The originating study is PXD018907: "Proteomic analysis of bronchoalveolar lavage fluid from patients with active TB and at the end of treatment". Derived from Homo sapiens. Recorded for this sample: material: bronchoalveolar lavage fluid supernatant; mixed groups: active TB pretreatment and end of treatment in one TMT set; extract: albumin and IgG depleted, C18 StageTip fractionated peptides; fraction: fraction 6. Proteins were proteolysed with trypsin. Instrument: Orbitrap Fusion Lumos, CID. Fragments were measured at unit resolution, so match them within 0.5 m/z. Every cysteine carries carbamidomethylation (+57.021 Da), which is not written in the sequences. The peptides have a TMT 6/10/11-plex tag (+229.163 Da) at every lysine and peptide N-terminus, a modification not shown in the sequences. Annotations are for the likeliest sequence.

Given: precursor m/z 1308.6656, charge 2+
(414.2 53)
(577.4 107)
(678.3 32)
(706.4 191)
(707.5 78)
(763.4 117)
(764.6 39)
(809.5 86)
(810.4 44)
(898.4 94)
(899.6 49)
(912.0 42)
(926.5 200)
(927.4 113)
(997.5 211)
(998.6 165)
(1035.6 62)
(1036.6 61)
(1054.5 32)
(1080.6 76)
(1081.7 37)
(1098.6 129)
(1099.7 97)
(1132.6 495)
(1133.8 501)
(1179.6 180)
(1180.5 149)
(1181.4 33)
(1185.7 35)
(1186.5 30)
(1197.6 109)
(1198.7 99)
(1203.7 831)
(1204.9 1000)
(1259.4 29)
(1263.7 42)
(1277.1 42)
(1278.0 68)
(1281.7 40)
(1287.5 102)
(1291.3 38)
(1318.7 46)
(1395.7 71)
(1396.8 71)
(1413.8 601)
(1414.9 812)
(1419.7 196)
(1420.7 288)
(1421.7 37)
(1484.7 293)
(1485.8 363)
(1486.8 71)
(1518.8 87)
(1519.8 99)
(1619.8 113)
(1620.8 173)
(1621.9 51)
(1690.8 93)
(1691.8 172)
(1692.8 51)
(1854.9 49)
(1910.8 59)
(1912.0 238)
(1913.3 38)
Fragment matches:
ion	m/z
y6	809.5
y8	1035.6
y9	1132.6
y10	1203.7
y11	1318.7
y12	1419.7
y13	1518.8
y14	1619.8
y15	1690.8
y17	1910.8
b2	414.2
b3	577.4
b4	706.4
b5	763.4
b6	926.5
b7	997.5
b8	1098.6
b9	1197.6
b11	1413.8
b12	1484.7
y10-H2O	1185.7
b8-H2O	1080.6
b9-H2O	1179.6
b10-NH3	1281.7
b11-H2O	1395.7
a4	678.3
a6	898.4
b4 isotope	707.5
b5 isotope	764.6
b6 isotope	927.4
b7 isotope	998.6
b8-H2O isotope	1081.7
b8 isotope	1099.7
b9-H2O isotope	1180.5
y10-H2O isotope	1186.5
b9 isotope	1198.7
b11-H2O isotope	1396.8
y13 isotope	1519.8
Candidates:
1) ALYEGYATVTDAPPECFLTLR: firm
PTMs: only the fixed ones; Share of listed intensity explained: 56%; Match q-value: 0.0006; From protein: Dipeptidyl peptidase 3 (DPP3, Q9NY33); Residues: 639-659; Species: Homo sapiens; Neutral mass: 2615.317 Da; Residues whose order the peaks leave open: A1-L2, P14-E15, C16-R21